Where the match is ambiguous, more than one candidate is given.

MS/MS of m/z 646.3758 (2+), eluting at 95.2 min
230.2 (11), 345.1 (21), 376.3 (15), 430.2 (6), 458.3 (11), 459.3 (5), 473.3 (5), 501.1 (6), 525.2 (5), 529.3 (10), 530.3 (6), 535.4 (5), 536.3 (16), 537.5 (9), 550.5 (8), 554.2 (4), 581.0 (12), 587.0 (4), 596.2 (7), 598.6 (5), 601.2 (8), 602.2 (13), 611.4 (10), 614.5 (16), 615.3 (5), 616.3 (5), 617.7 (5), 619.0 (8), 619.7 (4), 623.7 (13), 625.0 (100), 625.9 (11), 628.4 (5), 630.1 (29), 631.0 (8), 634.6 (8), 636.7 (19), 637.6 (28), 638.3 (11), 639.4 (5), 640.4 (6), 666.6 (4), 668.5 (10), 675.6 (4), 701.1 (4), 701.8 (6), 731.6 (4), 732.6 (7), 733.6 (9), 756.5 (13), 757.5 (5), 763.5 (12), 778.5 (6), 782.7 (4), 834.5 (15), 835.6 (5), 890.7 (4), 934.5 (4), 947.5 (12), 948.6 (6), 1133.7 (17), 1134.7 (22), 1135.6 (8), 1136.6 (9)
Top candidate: [TMT6plex]-DLANIC[Carbamidomethyl]K[TMT6plex]
ID confidence: 90%
Modified residues: a TMT 6/10/11-plex tag on the N-terminus, carbamidomethylation on C6 and a TMT 6/10/11-plex tag on K7 | Chemical formula: C50[13C]8H100N12[15N]2O16S | Explained intensity: 26% | Protein match: Complex I assembly factor TIMMDC1, mitochondrial (TIMMDC1, Q9NPL8) | Organism: Homo sapiens | Neutral mass: 1290.737 Da
Peak labels: parent-H2O^2+ 637.6, b1 345.1, y2 536.3, y1 376.3, y5 834.5, b5 756.5, y6 947.5, y4 763.5, b2 458.3, b3 529.3, y6 isotope 948.6, a2 430.2, b5 isotope 757.5, y5 isotope 835.6

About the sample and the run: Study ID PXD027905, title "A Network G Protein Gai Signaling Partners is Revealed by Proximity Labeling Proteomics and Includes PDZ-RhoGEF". The sample comes from Homo sapiens. Proteolysis: trypsin. Fragmentation: CID; instrument: Orbitrap Fusion. Fragment masses are of low resolution, good to about 0.5 m/z.